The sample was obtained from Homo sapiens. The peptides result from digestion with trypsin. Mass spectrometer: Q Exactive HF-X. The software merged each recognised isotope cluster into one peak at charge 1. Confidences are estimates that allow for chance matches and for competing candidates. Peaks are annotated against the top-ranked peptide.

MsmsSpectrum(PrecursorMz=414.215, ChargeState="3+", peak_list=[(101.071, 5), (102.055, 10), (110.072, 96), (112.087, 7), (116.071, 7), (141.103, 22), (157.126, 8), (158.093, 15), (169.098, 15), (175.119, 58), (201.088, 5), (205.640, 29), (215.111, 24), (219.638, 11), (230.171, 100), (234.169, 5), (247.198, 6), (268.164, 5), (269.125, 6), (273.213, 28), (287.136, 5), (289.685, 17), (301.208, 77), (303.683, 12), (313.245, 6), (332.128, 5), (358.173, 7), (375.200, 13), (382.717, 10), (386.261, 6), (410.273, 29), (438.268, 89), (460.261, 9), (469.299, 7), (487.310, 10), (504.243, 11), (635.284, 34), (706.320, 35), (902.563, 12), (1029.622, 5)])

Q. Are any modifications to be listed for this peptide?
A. Yes, it carries a TMT 6/10/11-plex tag on the N-terminus.

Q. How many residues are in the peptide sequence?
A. Length: 9 residues.

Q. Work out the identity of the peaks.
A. E immonium 102.055 | H immonium 110.072 | R-NH3 immonium 112.087 | int. PA-CO 141.103 | y1-NH3 158.093 | int. PA 169.098 | y1 175.119 | int. EA 201.088 | b2^2 219.638 | intact tag 230.171 | b3^2 268.164 | a1 273.213 | y2-NH3 287.136 | b1 301.208 | b4^2 303.683 | int. AME 332.128 | y3-NH3 358.173 | y3 375.200 | a2 410.273 | b2 438.268 | y4 504.243 | y5 635.284 | y6 706.320

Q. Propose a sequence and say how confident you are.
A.
1) [TMT6plex]-AHPAMEAER (0.99)

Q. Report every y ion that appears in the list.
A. y1, y3, y4, y5 and y6.